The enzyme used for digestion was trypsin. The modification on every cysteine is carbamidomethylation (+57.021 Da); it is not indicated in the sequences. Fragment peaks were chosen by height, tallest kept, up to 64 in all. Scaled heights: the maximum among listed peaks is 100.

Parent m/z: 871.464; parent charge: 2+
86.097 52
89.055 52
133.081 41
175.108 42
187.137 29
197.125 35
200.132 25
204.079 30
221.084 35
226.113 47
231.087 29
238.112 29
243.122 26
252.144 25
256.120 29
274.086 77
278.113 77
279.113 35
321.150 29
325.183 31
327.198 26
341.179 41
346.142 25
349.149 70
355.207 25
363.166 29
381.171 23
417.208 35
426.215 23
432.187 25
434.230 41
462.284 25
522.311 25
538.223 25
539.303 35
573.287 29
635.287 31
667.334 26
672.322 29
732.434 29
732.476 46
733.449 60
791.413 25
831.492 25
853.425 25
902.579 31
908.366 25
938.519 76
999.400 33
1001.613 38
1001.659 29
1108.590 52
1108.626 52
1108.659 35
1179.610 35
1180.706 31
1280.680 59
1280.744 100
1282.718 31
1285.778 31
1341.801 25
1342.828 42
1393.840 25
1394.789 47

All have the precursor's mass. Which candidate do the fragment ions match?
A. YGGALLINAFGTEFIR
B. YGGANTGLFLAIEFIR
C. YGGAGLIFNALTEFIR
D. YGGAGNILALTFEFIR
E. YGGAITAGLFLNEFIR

Answer: E
Match counts for b and y ions: 4 for A, 3 for B, 3 for C, 3 for D and 8 for E.

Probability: 99%
Ion assignments: 86.097 is imm. L/I, 221.084 is b2, 278.113 is b3, 279.113 is b3 isotope, 321.150 is a4, 349.149 is b4, 791.413 is y6, 938.519 is y7, 1108.626 is y9, 1179.610 is y10, 1280.680 is y11